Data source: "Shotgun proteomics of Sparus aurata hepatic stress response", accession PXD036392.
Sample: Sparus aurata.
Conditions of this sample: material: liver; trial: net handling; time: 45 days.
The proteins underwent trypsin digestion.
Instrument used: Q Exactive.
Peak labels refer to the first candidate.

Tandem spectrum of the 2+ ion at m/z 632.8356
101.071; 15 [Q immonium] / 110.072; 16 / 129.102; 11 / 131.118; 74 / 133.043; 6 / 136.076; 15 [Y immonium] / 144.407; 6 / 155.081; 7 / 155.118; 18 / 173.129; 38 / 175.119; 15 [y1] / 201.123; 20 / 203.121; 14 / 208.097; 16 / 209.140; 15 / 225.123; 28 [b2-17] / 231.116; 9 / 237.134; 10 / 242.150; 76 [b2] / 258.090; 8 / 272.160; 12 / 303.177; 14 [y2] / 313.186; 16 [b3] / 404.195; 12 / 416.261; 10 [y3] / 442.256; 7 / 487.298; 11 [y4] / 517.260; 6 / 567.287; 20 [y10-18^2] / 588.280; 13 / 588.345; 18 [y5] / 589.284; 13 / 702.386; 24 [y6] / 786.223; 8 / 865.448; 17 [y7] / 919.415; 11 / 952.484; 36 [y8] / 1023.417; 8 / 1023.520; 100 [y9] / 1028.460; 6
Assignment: LQASYNTAIQR
Reliability: 0.99
Lower-ranked matches: none in contention
Modified residues: none | Elemental formula: C54H89N17O18 | Error: -0.4 ppm | Matched intensity: 53% | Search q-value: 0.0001 | From protein: C-type lectin domain family 4 member M-like (LOC115566269, A0A671U7I0) | Position in protein: 99-109 | Species: Sparus aurata